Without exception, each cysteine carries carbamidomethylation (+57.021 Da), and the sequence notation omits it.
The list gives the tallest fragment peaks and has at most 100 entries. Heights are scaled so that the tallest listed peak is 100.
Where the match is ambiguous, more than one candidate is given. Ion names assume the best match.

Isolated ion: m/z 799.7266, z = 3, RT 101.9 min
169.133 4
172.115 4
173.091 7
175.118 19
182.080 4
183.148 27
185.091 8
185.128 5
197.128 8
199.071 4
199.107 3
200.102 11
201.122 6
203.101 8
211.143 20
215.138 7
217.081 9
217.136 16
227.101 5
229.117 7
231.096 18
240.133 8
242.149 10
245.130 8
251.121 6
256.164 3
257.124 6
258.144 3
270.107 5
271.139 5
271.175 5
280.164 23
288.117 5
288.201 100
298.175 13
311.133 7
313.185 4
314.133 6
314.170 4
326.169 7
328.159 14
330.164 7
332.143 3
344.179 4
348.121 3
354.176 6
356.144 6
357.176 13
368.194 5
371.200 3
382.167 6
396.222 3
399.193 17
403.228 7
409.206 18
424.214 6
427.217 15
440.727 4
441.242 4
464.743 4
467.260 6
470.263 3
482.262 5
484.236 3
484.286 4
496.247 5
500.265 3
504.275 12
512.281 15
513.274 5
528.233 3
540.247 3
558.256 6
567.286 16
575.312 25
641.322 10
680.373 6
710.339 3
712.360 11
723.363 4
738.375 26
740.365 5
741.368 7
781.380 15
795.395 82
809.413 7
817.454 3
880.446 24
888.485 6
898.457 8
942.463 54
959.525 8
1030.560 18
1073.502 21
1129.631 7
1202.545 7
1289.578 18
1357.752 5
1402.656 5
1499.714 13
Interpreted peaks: 169.133 VP-CO internal, 173.091 AT internal, 175.118 y1, 183.148 PL-CO internal, 185.128 AI internal, 197.128 VP internal, 199.071 SE-H2O internal, 200.102 b3, 201.122 LS internal, 211.143 PL internal, 217.081 SE internal, 229.117 DL internal, 240.133 ASV-H2O internal, 257.124 GAQ internal, 258.144 ASV internal, 270.107 EAS-H2O internal, 271.139 AQA internal, 271.175 y2-NH3, 280.164 PLS-H2O internal, 288.117 EAS internal, 288.201 y2, 298.175 PLS internal, 311.133 b4-NH3, 313.185 QAI internal, 314.170 AIE internal, 328.159 b4, 330.164 LSE internal, 348.121 SEM internal, 371.200 a5, 382.167 b5-NH3, 399.193 b5, 403.228 y3, 427.217 PLSE internal, 484.286 a6, 504.275 y4, 512.281 b6, 558.256 PLSEM internal, 575.312 y5, 641.322 b7, 712.360 b8, 738.375 y6, 781.380 b9-H2O, 795.395 y7, 880.446 b10-H2O, 898.457 b10, 942.463 y8, 1073.502 y9, 1202.545 y10, 1289.578 y11, 1402.656 y12, 1499.714 y13
Best match: AGAQAIEASVPLSEMFGYATDLR, 0.99
PTMs: none | Elemental formula: C105H165N27O35S | Explained intensity: 70% | Cleavages seen: 19 of 22 | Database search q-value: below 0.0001 | Protein: Elongation factor G (fusA, A0A0K2G9I2) | Location: 637-659 | Protein's organism: Nitrospira moscoviensis | Precursor neutral mass: 2396.158 Da | Residues the ladder does not order: A1-A3, S9-V10

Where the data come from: The material is from Nitrospira moscoviensis. The digest was prepared with trypsin. Mass spectrometer used: Q Exactive.